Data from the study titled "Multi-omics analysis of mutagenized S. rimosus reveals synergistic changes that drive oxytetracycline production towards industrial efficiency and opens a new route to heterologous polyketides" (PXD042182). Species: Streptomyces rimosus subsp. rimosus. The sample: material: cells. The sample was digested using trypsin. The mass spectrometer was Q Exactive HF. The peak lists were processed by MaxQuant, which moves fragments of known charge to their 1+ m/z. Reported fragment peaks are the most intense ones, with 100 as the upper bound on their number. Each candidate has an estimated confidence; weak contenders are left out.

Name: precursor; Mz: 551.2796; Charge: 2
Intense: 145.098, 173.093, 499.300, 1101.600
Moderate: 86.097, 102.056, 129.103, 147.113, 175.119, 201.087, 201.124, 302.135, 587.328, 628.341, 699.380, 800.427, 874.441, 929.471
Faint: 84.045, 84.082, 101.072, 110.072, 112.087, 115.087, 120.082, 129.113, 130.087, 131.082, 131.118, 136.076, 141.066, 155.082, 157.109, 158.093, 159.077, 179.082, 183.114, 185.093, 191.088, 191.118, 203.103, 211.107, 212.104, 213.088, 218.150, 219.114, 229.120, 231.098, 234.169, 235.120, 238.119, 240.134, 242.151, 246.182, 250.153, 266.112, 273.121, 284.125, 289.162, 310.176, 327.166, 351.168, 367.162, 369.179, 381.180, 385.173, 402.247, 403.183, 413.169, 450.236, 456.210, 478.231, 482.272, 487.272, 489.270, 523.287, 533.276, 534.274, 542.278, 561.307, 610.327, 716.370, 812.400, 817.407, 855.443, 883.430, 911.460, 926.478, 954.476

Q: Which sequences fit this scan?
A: TAETAEPGGLR
Probability: 0.99

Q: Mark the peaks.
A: 499.300 [y5]; 173.093 [b2]; 145.098 [a2]; 800.427 [y8]; 929.471 [y9]; 699.380 [y7]; 175.119 [y1]; 628.341 [y6]; 102.056 [immonium E]; 302.135 [b3]; 86.097 [immonium L/I]; 201.087 [internal AE]; 284.125 [b3-H2O]; 610.327 [y6-H2O]; 911.460 [y9-H2O]; 402.247 [y4]; 250.153 [y5^2+]; 213.088 [internal ET-H2O]; 84.045 [immonium E-H2O]; 482.272 [y5-NH3]; 158.093 [y1-NH3]; 155.082 [b2-H2O]; 385.173 [b4-H2O]; 112.087 [immonium R-NH3]; 403.183 [b4]; 203.103 [internal ET-CO]; 231.098 [internal ET]; 456.210 [b5-H2O]; 212.104 [internal PGG]; 129.113 [immonium R]; 542.278 [prec-H2O^2+]; 157.109 [y1-H2O]

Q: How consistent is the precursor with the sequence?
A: Theoretical m/z 551.2804; mass error -1.4 ppm.

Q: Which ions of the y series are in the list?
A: y1, y4, y5, y6, y7, y8 and y9.

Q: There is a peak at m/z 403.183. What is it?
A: The peak at m/z 403.183 comes from b4, that is, the first 4 residues (TAET), charge 1+.